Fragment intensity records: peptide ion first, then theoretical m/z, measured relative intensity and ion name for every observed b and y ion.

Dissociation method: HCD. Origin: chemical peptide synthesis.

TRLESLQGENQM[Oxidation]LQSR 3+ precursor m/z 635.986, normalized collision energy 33
1256.623/40 "b11", 1206.553/10 "y10", 1128.564/140 "b10", 1078.495/270 "y9", 1021.473/60 "y8", 1014.521/599 "b9", 892.431/360 "y7", 885.479/390 "b8"
828.457/949 "b7", 778.388/270 "y6", 700.399/999 "b6", 660.322/20 "y11^2", 650.329/509 "y5", 628.815/150 "b11^2", 587.315/879 "b5", 564.786/40 "b10^2"
507.764/40 "b9^2", 503.294/759 "y4", 500.283/370 "b4", 446.719/50 "y7^2", 443.243/110 "b8^2", 414.732/40 "b7^2", 390.210/539 "y3", 389.697/30 "y6^2"
371.240/40 "b3", 350.703/60 "b6^2", 294.161/20 "b5^2", 262.151/549 "y2", 258.156/80 "b2", 175.119/170 "y1"

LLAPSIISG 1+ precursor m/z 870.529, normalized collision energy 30
795.497/40 "b8", 708.465/130 "b7", 644.361/230 "y7", 595.381/500 "b6", 573.324/999 "y6", 482.297/529 "b5", 395.265/60 "b4", 389.239/60 "y4"
298.213/280 "b3", 276.155/60 "y3", 227.175/420 "b2", 163.071/20 "y2"

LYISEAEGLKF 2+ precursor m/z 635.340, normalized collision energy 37
1156.589/90 "y10", 993.525/420 "y9", 880.441/579 "y8", 863.415/30 "b8", 793.409/100 "y7", 664.366/220 "y6", 593.329/160 "y5", 464.287/270 "y4"
407.265/80 "y3", 390.239/20 "b3", 294.181/669 "y2", 277.155/999 "b2", 166.086/110 "y1"

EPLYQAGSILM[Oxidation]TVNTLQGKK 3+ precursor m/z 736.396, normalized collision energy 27
1248.698/50 "y11", 1135.614/80 "y10", 991.043/110 "y18^2", 988.579/130 "y9", 959.483/40 "b9", 934.501/240 "y17^2", 887.531/60 "y8", 852.969/579 "y16^2"
788.940/999 "y15^2", 788.462/140 "y7", 753.421/509 "y14^2", 724.911/70 "y13^2", 702.346/20 "b6", 681.395/30 "y12^2", 674.420/40 "y6", 631.309/20 "b5"
624.853/90 "y11^2", 573.372/30 "y5", 568.311/40 "y10^2", 503.250/40 "b4", 494.793/30 "y9^2", 460.288/40 "y4", 444.269/20 "y8^2", 340.187/20 "b3"
332.229/60 "y3", 275.208/10 "y2", 227.103/20 "b2", 147.113/50 "y1"

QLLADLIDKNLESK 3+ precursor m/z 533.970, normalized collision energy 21
736.422/80 "y13^2", 679.880/799 "y12^2", 623.338/999 "y11^2", 587.819/480 "y10^2", 530.306/240 "y9^2", 473.764/40 "y8^2", 417.222/40 "y7^2", 242.150/80 "b2"
234.145/120 "y2"

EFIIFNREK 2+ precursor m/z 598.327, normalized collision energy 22
1049.542/110 "b8", 919.536/340 "y7", 806.452/899 "y6", 693.368/999 "y5", 650.355/50 "b5", 546.299/290 "y4", 533.806/350 "y8^2", 503.286/180 "b4"
460.272/709 "y7^2", 432.257/60 "y3", 403.730/160 "y6^2", 390.202/649 "b3", 347.188/20 "y5^2", 277.118/849 "b2", 276.155/60 "y2", 147.113/130 "y1"

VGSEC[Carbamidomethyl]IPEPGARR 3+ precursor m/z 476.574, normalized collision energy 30
782.427/110 "y7", 664.822/999 "y12^2", 636.312/320 "y11^2", 627.301/10 "b12^2", 592.796/120 "y10^2", 556.331/120 "y5", 528.274/320 "y9^2", 448.259/140 "y8^2"
391.717/410 "y7^2", 278.669/190 "y5^2", 244.129/30 "b3", 175.119/50 "y1", 157.097/100 "b2"

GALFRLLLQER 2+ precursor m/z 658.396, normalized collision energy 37
1141.673/40 "b10", 1012.630/30 "b9", 884.572/50 "b8", 771.488/140 "b7", 658.404/999 "b6", 545.319/70 "b5", 432.220/20 "y3", 304.162/10 "y2"
242.150/60 "b3", 175.119/110 "y1", 129.066/10 "b2"

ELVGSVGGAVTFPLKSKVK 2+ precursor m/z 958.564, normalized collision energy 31
1673.995/50 "y17", 1574.927/150 "y16", 1517.905/80 "y15", 1430.873/180 "y14", 1331.805/999 "y13", 1274.783/290 "y12", 1217.762/130 "y11", 1146.724/290 "y10"
1047.656/539 "y9", 970.520/30 "b11", 946.608/290 "y8", 894.043/40 "y18^2", 885.512/70 "b18^2", 869.473/40 "b10", 837.501/300 "y17^2", 799.540/909 "y7"
787.967/230 "y16^2", 770.404/100 "b9", 759.456/110 "y15^2", 715.940/110 "y14^2", 702.487/30 "y6", 666.406/150 "y13^2", 642.346/20 "b7", 637.895/40 "y12^2"
589.403/190 "y5", 585.324/70 "b6", 486.256/210 "b5", 461.308/350 "y4", 399.224/130 "b4", 374.276/70 "y3", 342.202/150 "b3", 246.181/140 "y2"
243.134/909 "b2", 147.113/80 "y1"

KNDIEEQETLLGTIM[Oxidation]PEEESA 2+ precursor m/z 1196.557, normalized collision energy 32
1471.728/20 "b13", 1370.680/20 "b12", 1313.658/150 "b11", 1200.574/150 "b10", 1192.540/30 "y11", 1087.490/80 "b9", 1079.456/60 "y10", 986.443/90 "b8"
921.387/20 "y8", 857.400/110 "b7", 808.303/190 "y7", 736.367/30 "b13^2", 729.341/90 "b6", 685.844/20 "b12^2", 661.268/999 "y6", 657.333/10 "b11^2"
600.791/10 "b10^2", 600.299/70 "b5", 564.215/30 "y5", 471.256/60 "b4", 435.172/60 "y4", 358.172/40 "b3", 306.130/10 "y3", 243.145/20 "b2"
177.087/70 "y2"

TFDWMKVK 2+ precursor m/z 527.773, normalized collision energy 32
953.491/110 "y7", 908.433/30 "b7", 806.423/999 "y6", 691.396/400 "y5", 505.317/210 "y4", 477.249/190 "y7^2", 403.715/50 "y6^2", 374.276/140 "y3"
364.150/210 "b3", 346.202/30 "y5^2", 249.123/270 "b2", 246.181/100 "y2", 147.113/430 "y1"